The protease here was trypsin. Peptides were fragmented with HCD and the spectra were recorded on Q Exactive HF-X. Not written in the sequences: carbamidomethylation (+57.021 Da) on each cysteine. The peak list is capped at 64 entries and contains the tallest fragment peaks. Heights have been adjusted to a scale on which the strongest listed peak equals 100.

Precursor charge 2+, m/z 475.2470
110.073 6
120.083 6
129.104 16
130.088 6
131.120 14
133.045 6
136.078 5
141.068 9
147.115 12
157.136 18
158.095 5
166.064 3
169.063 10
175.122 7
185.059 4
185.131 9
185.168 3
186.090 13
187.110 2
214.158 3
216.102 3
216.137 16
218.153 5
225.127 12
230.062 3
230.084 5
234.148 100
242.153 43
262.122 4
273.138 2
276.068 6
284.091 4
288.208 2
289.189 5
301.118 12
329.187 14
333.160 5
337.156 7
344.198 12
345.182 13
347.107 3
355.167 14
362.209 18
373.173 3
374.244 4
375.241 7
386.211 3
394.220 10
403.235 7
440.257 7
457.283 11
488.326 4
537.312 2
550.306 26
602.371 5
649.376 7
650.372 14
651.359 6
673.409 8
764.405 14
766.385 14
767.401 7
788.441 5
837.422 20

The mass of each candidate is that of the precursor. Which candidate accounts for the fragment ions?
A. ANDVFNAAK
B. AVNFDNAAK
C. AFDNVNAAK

Candidate A: ANDVFNAAK.

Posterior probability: 99%
Labelled peaks:
| m/z | ion |
|---|---|
| 120.083 | imm. F |
| 129.104 | y1-H2O+ |
| 130.088 | y1-NH3+ |
| 147.115 | y1+ |
| 158.095 | a2+ |
| 169.063 | b2-NH3+ |
| 186.090 | b2+ |
| 218.153 | y2+ |
| 284.091 | b3-NH3+ |
| 289.189 | y3+ |
| 301.118 | b3+ |
| 333.160 | internal-FNA |
| 386.211 | y4-NH3+ |
| 403.235 | y4+ |
| 550.306 | y5+ |
| 649.376 | y6+ |
| 764.405 | y7+ |